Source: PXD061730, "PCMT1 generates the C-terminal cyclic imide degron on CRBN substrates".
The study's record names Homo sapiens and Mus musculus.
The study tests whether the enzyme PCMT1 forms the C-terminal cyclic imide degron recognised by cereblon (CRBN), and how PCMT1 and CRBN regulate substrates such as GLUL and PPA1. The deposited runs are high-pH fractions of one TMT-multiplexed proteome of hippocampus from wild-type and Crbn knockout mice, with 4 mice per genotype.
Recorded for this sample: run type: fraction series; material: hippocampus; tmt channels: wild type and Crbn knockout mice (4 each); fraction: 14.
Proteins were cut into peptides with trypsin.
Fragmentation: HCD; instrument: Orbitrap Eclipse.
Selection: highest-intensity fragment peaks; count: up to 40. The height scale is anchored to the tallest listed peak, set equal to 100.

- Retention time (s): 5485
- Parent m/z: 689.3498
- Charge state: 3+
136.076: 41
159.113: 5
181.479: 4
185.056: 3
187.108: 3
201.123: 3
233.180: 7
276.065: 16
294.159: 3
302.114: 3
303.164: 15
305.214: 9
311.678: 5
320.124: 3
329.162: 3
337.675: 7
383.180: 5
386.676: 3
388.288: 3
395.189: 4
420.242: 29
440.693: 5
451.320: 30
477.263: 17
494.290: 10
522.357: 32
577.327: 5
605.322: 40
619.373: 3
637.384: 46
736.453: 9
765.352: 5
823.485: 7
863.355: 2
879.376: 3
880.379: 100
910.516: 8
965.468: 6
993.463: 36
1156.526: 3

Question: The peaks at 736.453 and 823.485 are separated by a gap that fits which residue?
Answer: A residue mass of 87.032, that of serine (S), matches the observed gap of 87.032.

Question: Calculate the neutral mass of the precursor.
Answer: 2065.028 Da. Working: subtract the proton mass 1.00728 from the m/z, then multiply by 3.

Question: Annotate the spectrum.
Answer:
451.320	y1 +K[TMTpro]
522.357	y2 +A
637.384	y3 +D
736.453	y4 +V
823.485	y5 +S
910.516	y6 +S
420.242	b1 +[TMTpro]-N[Deamidated]
477.263	b2 +G
605.322	b3 +Q
765.352	b4 +C[Carbamidomethyl]
880.379	b5 +D
993.463	b6 +L
1156.526	b7 +Y
619.373	y3-H2O
863.355	b5-NH3
577.327	a3
965.468	a6
159.113	int(SV-CO)
187.108	int(SV)
276.065	int(C[Carbamidomethyl]D)
136.076	imm. Y
305.214	intact tag

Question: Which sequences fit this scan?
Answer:
1) [TMTpro]-N[Deamidated]GQC[Carbamidomethyl]DLYSSVDAK[TMTpro] [99%]

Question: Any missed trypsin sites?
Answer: Zero.